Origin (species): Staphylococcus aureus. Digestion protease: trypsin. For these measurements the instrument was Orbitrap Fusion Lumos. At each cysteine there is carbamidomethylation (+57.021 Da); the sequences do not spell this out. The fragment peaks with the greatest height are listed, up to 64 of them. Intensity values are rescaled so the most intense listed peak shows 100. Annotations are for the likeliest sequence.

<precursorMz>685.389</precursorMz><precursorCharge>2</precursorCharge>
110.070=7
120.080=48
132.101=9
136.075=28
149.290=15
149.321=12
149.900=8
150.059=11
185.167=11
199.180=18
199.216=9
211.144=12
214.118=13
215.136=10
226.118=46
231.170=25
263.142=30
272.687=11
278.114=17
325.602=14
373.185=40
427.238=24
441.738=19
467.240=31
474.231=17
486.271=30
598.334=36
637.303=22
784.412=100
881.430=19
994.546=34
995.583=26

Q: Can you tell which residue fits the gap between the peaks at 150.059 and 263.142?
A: Gap: 113.083 | Match: leucine or isoleucine (L/I) | Residue mass: 113.084

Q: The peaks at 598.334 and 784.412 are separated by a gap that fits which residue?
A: For a gap of 186.078, the match is tryptophan (W), with residue mass 186.079.

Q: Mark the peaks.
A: 150.059 y1 +M, 263.142 y2 +L, 598.334 b5, 784.412 b6 +W, 994.546 b8 +PI, 467.240 b4-H2O, 110.070 imm. H, 120.080 imm. F

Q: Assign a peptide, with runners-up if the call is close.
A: FHSIIWPILLM (confident, 99%)

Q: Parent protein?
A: Methionine--tRNA ligase (metG, P67578), residues 276 to 286.